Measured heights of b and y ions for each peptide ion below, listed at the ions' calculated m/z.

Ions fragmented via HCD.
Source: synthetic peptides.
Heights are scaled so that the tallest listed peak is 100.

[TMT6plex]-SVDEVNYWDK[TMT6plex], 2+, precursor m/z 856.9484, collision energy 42
317.202  66 = b1+
376.276  91 = y1+
416.271  20 = b2+
491.303  21 = y2+
531.298  100 = b3+
660.340  61 = b4+
677.382  15 = y3+
759.409  18 = b5+
840.445  7 = y4+
873.452  23 = b6+
954.488  5 = y5+
1036.515  4 = b7+
1053.557  2 = y6+
1337.621  2 = b9+

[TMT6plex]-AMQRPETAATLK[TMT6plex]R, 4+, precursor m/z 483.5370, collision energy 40
175.119  90 = y1+
266.692  3 = y2++
301.207  55 = b1+
323.234  3 = y3++
358.707  34 = b4++
373.758  4 = y4++
405.913  3 = y9+++
407.234  2 = b5++
409.276  7 = y5++
432.248  77 = b2+
444.795  16 = y6++
457.947  3 = y10+++
471.755  20 = b6++
495.319  46 = y7++
500.633  3 = y11+++
522.279  29 = b7++
532.377  1 = y2+
544.314  29 = y12+++
557.797  41 = b8++
559.840  31 = y8++
560.306  36 = b3+
586.343  34 = b12+++
593.316  58 = b9++
608.367  100 = y9++
643.840  21 = b10++
645.461  2 = y3+
700.382  19 = b11++
716.407  4 = b4+
746.509  3 = y4+
815.967  2 = y12++
817.546  6 = y5+
888.583  4 = y6+
989.630  4 = y7+
1118.673  4 = y8+

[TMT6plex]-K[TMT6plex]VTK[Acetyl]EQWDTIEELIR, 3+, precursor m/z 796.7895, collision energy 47
175.119  100 = y1+
288.203  15 = y2+
294.218  31 = b1++
343.752  15 = b2++
394.276  24 = b3++
401.287  36 = y3+
479.328  37 = b4++
530.330  35 = y4+
543.850  49 = b5++
587.428  43 = b1+
607.879  40 = b6++
659.372  17 = y5+
686.497  16 = b2+
700.919  7 = b7++
758.432  27 = b8++
772.456  12 = y6+
808.956  5 = b9++
873.504  45 = y7+
957.650  9 = b4+
988.531  17 = y8+
1086.692  8 = b5+
1174.610  8 = y9+
1214.751  4 = b6+
1302.669  3 = y10+
1431.711  4 = y11+

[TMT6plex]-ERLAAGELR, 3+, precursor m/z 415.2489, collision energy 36
175.119  66 = y1+
258.161  38 = b2++
288.203  84 = y2+
359.213  9 = b1+
385.740  5 = b5++
414.250  20 = b6++
417.246  4 = y3+
443.267  21 = y8++
474.267  37 = y4+
478.772  100 = b7++
515.314  6 = b2+
545.304  64 = y5+
616.341  25 = y6+
729.425  19 = y7+
956.536  5 = b7+

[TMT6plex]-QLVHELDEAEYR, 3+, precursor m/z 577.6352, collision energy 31
175.119  19 = y1+
338.182  39 = y2+
354.224  84 = b4++
358.229  11 = b1+
418.745  94 = b5++
467.225  4 = y3+
471.313  37 = b2+
475.287  20 = b6++
532.801  40 = b7++
538.262  20 = y4+
570.381  100 = b3+
581.262  26 = y9++
597.322  23 = b8++
632.840  17 = b9++
667.305  27 = y5+
697.362  17 = b10++
707.440  12 = b4+
782.332  46 = y6+
895.416  61 = y7+
1024.458  44 = y8+
1161.517  11 = y9+